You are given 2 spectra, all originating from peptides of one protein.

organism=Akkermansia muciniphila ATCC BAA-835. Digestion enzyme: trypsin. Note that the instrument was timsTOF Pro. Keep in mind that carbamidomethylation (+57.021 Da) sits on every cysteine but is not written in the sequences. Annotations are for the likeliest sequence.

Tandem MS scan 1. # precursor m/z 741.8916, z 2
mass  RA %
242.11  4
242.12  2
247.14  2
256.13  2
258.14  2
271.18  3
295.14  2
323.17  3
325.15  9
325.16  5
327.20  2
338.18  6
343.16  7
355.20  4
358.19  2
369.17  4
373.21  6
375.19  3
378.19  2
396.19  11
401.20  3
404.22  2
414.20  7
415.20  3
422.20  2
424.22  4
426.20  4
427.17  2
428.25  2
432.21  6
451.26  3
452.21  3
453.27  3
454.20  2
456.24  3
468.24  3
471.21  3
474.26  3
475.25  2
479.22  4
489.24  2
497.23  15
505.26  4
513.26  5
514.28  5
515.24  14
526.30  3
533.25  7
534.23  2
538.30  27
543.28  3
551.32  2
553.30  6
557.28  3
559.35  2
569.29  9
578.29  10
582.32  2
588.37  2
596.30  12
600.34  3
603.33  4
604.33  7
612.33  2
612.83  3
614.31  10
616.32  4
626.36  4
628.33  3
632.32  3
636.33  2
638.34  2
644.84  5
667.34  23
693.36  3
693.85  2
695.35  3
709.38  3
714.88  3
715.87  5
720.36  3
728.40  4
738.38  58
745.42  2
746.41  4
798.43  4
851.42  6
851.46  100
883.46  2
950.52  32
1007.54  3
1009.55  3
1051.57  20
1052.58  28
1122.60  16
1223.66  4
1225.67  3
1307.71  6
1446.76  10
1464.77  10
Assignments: 338.18 [y2 +YR], 451.26 [y3 +I], 538.30 [y4 +S], 667.34 [y5 +E], 738.38 [y6 +A], 851.46 [y7 +L], 950.52 [y8 +V], 1051.57 [y9 +T], 526.30 [y9++], 1122.60 [y10 +A], 1223.66 [y11 +T], 612.33 [y11++], 432.21 [b5], 533.25 [b6 +T], 632.32 [b7 +V], 745.42 [b8 +L], 720.36 [y6-H2O], 553.30 [y10-NH3++], 603.33 [y11-H2O++], 242.12 [b3-H2O], 343.16 [b4-H2O], 414.20 [b5-H2O], 515.24 [b6-H2O], 614.31 [b7-H2O], 798.43 [b9-H2O], 505.26 [a6], 373.21 [int TATV], 612.83 [y11++ isotope]
Sequence: GTTTATVLAESIYR
Match confidence: 99%

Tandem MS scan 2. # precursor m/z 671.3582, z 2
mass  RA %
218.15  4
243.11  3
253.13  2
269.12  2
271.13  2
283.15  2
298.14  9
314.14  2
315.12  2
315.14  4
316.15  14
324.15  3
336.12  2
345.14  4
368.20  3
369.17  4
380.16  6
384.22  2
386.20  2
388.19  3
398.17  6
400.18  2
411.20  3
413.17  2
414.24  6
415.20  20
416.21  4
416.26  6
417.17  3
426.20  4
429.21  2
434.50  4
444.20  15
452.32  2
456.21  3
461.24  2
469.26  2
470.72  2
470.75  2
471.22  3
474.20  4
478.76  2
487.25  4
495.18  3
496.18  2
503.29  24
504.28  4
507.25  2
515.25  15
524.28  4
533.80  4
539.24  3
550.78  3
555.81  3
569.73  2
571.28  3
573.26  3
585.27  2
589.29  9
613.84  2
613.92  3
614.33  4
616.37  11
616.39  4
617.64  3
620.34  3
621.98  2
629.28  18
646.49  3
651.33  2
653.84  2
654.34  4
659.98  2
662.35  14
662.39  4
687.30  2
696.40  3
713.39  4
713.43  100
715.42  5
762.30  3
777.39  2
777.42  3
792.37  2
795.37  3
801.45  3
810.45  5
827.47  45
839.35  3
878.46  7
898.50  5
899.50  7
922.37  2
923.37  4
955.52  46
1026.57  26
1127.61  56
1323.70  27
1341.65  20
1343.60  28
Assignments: 416.26 [y3 +LQR], 503.29 [y4 +S], 616.37 [y5 +I], 713.43 [y6 +P], 827.47 [y7 +N], 414.24 [y7++], 898.50 [y8 +A], 955.52 [y9 +G], 1026.57 [y10 +A], 1127.61 [y11 +T], 613.84 [y12++ +V], 316.15 [b3 +N[Deamidated]VT], 444.20 [b5 +AG], 515.25 [b6 +A], 629.28 [b7 +N], 696.40 [y6-NH3], 810.45 [y7-NH3], 469.26 [y9-H2O++], 298.14 [b3-H2O], 369.17 [b4-H2O], 426.20 [b5-H2O], 416.21 [a5], 487.25 [a6], 662.35 [precursor-H2O++], 243.11 [int GAN], 314.14 [int AGAN]
Sequence: N[Deamidated]VTAGANPISLQR
Match confidence: 98%

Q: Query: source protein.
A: Chaperonin GroEL (groEL, B2UKV8).

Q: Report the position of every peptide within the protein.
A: GTTTATVLAESIYR (87-100), NVTAGANPISLQR (105-117).

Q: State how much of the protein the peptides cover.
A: The peptides include 27 of the 550 residues of the protein (5%).